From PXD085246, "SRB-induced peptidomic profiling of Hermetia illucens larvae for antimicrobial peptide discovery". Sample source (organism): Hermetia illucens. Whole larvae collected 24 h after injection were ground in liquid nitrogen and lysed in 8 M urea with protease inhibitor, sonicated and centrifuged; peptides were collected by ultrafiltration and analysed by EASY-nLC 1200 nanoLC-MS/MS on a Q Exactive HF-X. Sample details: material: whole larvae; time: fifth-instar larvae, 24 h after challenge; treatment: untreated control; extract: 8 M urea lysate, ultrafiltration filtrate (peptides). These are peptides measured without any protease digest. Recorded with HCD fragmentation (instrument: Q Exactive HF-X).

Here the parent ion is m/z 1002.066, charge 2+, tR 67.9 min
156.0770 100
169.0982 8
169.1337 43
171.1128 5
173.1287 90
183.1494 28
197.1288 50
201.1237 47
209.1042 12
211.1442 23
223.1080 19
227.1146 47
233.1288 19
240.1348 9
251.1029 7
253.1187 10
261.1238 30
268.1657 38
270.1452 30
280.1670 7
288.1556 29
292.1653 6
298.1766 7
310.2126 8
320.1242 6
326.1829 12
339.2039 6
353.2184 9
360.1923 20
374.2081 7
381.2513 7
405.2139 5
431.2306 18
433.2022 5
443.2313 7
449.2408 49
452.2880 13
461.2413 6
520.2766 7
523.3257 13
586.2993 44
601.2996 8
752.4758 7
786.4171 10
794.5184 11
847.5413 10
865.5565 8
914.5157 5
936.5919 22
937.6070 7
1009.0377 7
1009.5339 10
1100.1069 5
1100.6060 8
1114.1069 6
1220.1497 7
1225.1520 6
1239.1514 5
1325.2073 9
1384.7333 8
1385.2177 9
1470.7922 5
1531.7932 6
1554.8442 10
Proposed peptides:
1) AAPIVAKTIAPISYSAPVAY	90%
Modified residues: none
Formula: C95H151N21O26
Bond coverage: 10 of 19
Protein: Larval cuticle protein A2B (HERILL_LOCUS7067, A0A7R8UNM4)
Position in protein: 136-155
Measured neutral mass: 2002.117 Da
Peaks accounted for:
156.0770 100 [?]
169.0982 8 [?]
169.1337 43 [?]
171.1128 5 [?]
173.1287 90 [?]
183.1494 28 [?]
197.1288 50 [?]
201.1237 47 [?]
209.1042 12 [?]
211.1442 23 [?]
223.1080 19 [?]
227.1146 47 [?]
233.1288 19 [?]
240.1348 9 [b3]
251.1029 7 [?]
253.1187 10 [y2]
261.1238 30 [?]
268.1657 38 [?]
270.1452 30 [?]
280.1670 7 [?]
288.1556 29 [?]
292.1653 6 [?]
298.1766 7 [?]
310.2126 8 [?]
320.1242 6 [?]
326.1829 12 [?]
339.2039 6 [?]
353.2184 9 [b4]
360.1923 20 [?]
374.2081 7 [?]
381.2513 7 [?]
405.2139 5 [?]
431.2306 18 [y4-H2O]
433.2022 5 [?]
443.2313 7 [?]
449.2408 49 [y4]
452.2880 13 [b5]
461.2413 6 [?]
520.2766 7 [y5]
523.3257 13 [b6]
586.2993 44 [?]
601.2996 8 [?]
752.4758 7 [b8]
786.4171 10 [?]
794.5184 11 [?]
847.5413 10 [b9-H2O]
865.5565 8 [b9]
914.5157 5 [?]
936.5919 22 [b10]
937.6070 7 [?]
1009.0377 7 [?]
1009.5339 10 [?]
1100.1069 5 [?]
1100.6060 8 [?]
1114.1069 6 [?]
1220.1497 7 [?]
1225.1520 6 [?]
1239.1514 5 [?]
1325.2073 9 [?]
1384.7333 8 [?]
1385.2177 9 [?]
1470.7922 5 [?]
1531.7932 6 [?]
1554.8442 10 [?]